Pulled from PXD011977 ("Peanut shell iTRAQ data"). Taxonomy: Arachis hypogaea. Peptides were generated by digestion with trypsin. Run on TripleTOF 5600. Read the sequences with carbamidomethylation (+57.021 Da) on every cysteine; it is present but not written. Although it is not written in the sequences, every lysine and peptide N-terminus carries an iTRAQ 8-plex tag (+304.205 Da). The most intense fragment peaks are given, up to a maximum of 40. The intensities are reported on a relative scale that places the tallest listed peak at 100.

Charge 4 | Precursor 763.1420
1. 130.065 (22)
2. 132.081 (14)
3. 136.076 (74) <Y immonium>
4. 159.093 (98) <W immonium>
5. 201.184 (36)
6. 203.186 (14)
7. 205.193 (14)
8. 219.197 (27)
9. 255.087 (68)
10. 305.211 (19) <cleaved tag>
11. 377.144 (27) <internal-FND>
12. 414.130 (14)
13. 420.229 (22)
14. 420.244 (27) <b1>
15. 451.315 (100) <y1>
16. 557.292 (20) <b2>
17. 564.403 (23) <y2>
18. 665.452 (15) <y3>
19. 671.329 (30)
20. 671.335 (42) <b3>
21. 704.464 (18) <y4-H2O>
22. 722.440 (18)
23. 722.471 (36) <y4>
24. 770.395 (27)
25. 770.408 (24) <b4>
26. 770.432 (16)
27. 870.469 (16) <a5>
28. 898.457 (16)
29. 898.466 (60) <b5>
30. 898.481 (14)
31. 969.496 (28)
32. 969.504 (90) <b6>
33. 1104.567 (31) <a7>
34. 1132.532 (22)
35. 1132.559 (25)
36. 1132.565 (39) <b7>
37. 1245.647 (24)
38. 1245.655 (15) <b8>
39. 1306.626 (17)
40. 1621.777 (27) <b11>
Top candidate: DHNVQAYLFNDYWEDIGTIK
Posterior probability: 0.99
Formula: C126[13C]14H205N33[15N]2O41
Backbone bonds with an ion: 13 of 19
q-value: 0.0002
Residues the ladder does not order: F9-D11, Y12-I16